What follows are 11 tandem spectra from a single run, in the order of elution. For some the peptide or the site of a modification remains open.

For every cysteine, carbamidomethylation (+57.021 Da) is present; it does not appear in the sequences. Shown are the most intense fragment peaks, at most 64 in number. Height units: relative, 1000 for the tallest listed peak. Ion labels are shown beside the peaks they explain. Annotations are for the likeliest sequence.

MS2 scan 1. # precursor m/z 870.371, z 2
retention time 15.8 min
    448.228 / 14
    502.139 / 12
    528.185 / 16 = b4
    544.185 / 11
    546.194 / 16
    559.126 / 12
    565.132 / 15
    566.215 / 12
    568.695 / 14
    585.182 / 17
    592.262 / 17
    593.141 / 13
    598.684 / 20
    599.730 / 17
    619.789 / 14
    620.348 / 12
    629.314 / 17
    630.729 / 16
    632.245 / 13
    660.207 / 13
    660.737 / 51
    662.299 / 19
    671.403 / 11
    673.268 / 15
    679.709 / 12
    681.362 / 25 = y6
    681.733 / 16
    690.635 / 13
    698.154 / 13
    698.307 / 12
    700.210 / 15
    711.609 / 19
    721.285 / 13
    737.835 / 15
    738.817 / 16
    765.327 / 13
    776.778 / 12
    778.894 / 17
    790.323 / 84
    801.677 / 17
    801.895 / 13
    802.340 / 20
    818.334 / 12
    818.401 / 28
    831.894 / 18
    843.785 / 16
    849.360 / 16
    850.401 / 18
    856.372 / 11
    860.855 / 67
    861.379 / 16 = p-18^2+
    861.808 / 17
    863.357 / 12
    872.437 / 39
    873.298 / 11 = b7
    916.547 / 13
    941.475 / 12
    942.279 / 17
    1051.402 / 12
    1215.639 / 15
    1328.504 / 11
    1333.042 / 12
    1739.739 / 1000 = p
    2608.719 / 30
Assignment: HETCESEWSAYKGR
Chance of being right: 60%
Precursor neutral mass: 1738.727 Da

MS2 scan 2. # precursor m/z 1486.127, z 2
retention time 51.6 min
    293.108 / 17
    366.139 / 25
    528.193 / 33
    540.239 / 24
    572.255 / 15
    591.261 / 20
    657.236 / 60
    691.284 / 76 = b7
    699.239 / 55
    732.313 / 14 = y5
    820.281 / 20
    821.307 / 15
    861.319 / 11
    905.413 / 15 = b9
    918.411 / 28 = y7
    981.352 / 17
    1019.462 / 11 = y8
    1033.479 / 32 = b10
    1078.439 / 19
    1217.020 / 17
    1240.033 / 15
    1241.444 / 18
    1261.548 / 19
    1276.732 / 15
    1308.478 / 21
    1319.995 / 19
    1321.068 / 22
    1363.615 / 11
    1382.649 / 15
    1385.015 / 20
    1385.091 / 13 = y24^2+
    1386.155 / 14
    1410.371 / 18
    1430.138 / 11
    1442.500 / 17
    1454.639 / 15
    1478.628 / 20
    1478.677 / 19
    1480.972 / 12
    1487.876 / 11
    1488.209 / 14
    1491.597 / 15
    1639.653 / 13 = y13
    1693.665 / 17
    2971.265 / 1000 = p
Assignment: DSSSNTVTLQGQNM(+15.99)QTEDTSVYYCAR
Chance of being right: 90%
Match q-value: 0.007; Precursor neutral mass: 2970.239 Da

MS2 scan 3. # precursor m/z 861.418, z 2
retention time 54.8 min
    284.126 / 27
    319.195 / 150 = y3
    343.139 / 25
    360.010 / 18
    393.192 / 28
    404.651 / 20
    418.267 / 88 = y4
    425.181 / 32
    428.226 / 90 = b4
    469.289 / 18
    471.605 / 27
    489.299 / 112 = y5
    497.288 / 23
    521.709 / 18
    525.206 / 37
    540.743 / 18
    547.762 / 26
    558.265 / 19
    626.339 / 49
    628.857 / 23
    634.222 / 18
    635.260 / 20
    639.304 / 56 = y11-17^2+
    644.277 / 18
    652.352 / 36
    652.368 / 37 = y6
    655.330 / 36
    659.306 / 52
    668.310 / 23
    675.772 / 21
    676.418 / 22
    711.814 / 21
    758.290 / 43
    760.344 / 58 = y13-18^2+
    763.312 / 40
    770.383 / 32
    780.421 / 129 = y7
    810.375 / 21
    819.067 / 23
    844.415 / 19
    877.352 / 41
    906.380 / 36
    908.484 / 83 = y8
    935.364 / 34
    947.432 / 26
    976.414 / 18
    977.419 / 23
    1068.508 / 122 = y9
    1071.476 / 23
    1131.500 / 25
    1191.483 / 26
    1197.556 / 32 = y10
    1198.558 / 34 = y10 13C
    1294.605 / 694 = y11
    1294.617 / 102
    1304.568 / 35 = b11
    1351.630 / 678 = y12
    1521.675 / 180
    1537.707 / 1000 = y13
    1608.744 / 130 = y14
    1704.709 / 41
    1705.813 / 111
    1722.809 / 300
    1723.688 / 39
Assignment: LAWGPECQQYAVTAK
Chance of being right: 99%
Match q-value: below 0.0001; Precursor neutral mass: 1720.821 Da

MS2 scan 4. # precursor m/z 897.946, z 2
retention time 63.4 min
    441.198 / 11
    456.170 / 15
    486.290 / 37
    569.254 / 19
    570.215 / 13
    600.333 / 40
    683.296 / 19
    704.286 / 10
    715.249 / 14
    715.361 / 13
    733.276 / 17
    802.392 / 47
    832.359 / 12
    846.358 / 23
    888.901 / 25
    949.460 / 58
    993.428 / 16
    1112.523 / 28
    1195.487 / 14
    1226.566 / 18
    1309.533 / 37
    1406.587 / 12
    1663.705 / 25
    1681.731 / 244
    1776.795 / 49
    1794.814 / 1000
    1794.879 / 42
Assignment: YGGPQETTNM(+15.99)LIVDIK
Chance of being right: 60%
Precursor neutral mass: 1793.877 Da
Likely also present: IPDDQNYFSDNPLEK (2+), giving 441.20 is b4; 486.29 is y4; 569.25 is b5; 600.33 is y5; 683.30 is b6; 715.36 is y6; 802.39 is y7; 846.36 is b7; 949.46 is y8; 993.43 is b8; 1112.52 is y9; 1195.49 is b10; 1226.57 is y10; 1309.53 is b11; 1406.59 is b12; 1681.73 is y14

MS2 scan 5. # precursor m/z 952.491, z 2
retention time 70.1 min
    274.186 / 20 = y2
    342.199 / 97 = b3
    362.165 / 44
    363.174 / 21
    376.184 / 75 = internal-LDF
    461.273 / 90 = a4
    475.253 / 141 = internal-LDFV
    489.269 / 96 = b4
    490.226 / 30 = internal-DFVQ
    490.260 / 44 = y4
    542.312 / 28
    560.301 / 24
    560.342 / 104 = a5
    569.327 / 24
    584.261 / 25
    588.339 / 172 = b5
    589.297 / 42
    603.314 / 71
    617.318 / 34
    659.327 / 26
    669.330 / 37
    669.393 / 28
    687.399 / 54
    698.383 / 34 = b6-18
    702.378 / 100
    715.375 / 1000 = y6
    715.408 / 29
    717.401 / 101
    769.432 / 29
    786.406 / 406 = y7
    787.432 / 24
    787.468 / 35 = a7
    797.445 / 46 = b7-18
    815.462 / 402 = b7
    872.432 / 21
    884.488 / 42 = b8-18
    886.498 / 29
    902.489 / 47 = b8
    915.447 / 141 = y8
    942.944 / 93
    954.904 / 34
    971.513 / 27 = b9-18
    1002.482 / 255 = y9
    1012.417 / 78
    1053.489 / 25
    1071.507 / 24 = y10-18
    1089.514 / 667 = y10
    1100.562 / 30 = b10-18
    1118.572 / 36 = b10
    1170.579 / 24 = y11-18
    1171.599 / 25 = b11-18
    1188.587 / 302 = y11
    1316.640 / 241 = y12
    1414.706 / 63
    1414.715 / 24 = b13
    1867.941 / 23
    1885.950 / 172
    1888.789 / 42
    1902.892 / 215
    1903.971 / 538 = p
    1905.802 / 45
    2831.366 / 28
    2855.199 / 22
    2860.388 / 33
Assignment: ILDFVQVSSEAPQTDVR
Chance of being right: 99%
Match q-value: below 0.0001; Precursor neutral mass: 1902.967 Da

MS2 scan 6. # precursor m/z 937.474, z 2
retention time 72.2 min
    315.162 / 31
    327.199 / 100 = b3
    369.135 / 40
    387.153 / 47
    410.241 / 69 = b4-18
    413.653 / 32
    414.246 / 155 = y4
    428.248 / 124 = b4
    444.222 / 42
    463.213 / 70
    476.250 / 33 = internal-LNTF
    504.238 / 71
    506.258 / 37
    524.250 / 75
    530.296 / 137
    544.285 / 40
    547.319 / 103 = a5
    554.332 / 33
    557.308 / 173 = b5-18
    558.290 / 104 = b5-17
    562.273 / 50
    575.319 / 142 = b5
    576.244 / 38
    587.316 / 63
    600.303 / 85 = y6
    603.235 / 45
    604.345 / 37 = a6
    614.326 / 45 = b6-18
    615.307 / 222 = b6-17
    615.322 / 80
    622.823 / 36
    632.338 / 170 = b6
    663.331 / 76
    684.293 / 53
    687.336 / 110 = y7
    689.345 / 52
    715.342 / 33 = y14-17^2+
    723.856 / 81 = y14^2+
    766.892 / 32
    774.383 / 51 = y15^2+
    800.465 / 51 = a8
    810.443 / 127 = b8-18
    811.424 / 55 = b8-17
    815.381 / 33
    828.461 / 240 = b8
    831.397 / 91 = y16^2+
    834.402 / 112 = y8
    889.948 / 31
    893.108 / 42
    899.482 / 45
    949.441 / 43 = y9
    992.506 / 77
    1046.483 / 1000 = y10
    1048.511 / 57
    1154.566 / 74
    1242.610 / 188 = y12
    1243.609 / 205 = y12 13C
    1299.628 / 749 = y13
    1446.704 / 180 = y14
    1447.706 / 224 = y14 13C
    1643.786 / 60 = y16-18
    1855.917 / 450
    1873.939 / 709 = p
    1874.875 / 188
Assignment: VLNTFGPVPDFSGEPAAR
Chance of being right: 99%
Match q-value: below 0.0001; Precursor neutral mass: 1872.933 Da

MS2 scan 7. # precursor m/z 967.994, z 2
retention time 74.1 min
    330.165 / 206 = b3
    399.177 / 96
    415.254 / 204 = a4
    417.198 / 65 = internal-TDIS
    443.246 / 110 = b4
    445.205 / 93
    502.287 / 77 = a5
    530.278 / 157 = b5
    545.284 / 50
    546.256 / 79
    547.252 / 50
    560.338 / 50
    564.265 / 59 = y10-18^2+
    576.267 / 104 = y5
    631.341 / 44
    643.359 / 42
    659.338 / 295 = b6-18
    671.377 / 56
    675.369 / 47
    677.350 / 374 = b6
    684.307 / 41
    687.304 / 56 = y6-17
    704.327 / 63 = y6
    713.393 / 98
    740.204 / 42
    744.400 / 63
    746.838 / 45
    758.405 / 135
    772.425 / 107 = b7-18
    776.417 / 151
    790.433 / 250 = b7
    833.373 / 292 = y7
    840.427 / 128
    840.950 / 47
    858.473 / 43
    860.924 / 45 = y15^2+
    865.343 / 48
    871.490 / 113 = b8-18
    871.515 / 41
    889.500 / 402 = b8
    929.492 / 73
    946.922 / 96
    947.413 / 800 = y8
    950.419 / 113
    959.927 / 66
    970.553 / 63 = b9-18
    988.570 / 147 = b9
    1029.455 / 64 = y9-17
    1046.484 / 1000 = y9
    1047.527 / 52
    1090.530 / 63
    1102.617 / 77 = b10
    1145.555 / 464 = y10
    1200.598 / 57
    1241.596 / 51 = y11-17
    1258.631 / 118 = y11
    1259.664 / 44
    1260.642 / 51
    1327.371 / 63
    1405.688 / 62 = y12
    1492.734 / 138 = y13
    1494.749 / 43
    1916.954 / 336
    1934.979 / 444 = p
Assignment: LTDISFLVVNEQDAQSR
Chance of being right: 99%
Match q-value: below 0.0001; Precursor neutral mass: 1933.973 Da

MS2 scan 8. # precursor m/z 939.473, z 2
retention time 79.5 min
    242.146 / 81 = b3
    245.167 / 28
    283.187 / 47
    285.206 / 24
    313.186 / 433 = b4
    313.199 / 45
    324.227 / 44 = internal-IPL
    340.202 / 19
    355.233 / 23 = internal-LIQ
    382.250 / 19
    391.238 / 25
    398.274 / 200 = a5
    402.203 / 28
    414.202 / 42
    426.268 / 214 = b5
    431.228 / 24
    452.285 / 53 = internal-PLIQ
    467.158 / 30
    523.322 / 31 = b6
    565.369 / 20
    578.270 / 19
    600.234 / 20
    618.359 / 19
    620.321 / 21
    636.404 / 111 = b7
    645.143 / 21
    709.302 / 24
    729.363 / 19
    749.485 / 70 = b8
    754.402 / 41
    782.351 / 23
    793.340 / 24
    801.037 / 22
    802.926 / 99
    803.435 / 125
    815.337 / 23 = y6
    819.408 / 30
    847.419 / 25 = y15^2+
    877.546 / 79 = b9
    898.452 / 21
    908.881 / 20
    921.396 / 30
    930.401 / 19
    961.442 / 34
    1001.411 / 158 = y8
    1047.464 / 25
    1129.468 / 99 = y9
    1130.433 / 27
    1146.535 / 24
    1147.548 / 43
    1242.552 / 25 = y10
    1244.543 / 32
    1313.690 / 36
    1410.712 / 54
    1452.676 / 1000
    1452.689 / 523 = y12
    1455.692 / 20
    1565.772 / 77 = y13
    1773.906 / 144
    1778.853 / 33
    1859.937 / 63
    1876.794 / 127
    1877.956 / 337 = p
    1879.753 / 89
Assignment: AIGAIPLIQGEYMVDCK
Chance of being right: 99%
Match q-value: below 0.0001; Precursor neutral mass: 1876.931 Da

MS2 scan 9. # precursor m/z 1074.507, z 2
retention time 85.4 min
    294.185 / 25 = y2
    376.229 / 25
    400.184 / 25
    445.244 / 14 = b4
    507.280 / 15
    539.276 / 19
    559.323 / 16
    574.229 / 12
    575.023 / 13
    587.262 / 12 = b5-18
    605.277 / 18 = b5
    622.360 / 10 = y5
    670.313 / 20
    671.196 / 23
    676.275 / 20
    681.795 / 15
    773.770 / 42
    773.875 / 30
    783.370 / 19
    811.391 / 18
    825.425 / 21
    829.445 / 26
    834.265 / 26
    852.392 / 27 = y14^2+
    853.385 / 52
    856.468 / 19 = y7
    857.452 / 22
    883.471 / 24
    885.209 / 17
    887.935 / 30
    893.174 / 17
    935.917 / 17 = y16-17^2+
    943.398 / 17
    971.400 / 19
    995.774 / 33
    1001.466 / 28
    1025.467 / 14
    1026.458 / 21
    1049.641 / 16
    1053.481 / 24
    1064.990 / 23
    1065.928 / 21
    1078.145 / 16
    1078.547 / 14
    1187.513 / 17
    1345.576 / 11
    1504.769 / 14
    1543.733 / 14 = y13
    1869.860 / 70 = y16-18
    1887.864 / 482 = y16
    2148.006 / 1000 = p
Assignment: FLPSCPDCTTISFISQFK
Chance of being right: 90%
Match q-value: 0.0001; Precursor neutral mass: 2146.999 Da

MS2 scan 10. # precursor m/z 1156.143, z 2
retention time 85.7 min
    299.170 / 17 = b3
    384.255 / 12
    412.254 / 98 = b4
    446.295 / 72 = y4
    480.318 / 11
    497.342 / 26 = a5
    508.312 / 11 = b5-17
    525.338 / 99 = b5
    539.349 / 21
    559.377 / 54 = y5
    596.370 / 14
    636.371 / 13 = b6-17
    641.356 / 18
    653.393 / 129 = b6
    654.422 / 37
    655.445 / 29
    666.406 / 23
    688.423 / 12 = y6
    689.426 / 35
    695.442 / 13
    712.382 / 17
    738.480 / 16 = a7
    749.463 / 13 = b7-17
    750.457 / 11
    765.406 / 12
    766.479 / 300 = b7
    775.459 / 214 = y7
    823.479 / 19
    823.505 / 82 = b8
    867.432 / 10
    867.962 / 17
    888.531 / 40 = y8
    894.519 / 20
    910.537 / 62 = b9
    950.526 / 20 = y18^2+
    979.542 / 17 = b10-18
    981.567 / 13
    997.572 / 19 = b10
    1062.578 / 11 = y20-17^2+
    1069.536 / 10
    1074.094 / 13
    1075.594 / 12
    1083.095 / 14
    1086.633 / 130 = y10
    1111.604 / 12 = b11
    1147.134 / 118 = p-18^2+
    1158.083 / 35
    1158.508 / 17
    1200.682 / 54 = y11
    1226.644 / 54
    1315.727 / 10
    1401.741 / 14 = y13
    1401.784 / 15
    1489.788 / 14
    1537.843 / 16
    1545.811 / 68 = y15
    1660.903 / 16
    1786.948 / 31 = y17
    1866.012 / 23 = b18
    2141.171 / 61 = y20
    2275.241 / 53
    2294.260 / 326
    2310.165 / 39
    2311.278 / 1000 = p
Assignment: AVQLLQLGSSNNPTISELSIVK
Chance of being right: 99%
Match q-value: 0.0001; Precursor neutral mass: 2310.271 Da

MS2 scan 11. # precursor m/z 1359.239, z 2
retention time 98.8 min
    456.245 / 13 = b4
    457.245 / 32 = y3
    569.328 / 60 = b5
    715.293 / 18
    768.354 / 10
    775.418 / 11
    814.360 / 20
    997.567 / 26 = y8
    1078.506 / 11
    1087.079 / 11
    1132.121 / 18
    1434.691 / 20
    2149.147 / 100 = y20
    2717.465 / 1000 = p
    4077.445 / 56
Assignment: IQDVIPEGAIDANTALVLVNTIYFK
Chance of being right: 45%
Lower-ranked matches: IQDVIPEGALDANTALVLVNTIYFK 15%
These differ only by I and L, which have the same mass.
Precursor neutral mass: 2716.463 Da

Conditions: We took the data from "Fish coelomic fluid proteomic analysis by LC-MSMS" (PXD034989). The peptides result from digestion with trypsin. The instrument in this experiment was timsTOF Pro.